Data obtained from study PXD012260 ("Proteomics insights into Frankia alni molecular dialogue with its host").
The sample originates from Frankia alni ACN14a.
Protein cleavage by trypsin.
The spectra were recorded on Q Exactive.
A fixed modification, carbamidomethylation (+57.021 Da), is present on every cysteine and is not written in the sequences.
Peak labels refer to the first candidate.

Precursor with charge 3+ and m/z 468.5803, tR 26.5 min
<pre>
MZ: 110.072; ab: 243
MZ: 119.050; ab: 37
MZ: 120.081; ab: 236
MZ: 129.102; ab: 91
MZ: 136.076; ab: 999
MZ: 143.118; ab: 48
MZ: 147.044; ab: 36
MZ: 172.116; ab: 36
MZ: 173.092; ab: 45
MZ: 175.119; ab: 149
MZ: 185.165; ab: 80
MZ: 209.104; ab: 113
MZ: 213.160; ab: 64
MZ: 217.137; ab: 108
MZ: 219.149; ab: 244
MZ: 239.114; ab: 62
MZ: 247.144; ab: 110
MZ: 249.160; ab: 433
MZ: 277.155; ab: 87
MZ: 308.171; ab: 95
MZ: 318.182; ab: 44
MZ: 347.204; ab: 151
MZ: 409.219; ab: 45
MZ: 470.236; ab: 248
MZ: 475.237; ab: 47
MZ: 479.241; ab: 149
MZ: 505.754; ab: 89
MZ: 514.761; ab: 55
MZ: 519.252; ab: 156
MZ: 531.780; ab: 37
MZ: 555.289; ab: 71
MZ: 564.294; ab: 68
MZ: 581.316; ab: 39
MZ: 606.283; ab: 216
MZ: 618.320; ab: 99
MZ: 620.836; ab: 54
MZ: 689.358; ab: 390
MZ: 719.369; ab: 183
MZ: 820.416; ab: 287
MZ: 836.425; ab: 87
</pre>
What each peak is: y1+ +R (175.119), y3+ +TA (347.204), y5+ +GD (519.252), y6+ +S (606.283), y7+ +L (719.369), y8+ +T (820.416), y9++ +H (479.241), y10++ +A (514.761), y11++ +V (564.294), y12++ +L (620.836), b2+ +YL (277.155), y9-H2O++ (470.236), y10-H2O++ (505.754), y11-H2O++ (555.289), a2+ (249.160), int(TA) (173.092), int(LV-CO) (185.165), int(AH) (209.104), int(LV) (213.160), int(HT) (239.114), int(VAH) (308.171), int(VAHT) (409.219), Imm-H (110.072), Imm-Y (136.076)
Peptide candidates: {"YLVAHTLSGDTAR": "99%"}
Formula: C61H98N18O20 | Theoretical neutral mass: 1402.7205 Da | Precursor error: -1.0 ppm | Share of listed intensity explained: 71% | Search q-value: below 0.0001 | Source protein: Pyruvate kinase (pykA, Q0RH54) | Location: 371-383 | Taxon: Frankia alni | Residues whose order the peaks leave open: G9-D10, T11-A12
Likely co-fragmented peptide: VFAVNTER (2+, m/z 468.25): b2+ (247.144), b3+ (318.182), y5+ (618.320), y6+ (689.358), y7+ (836.425)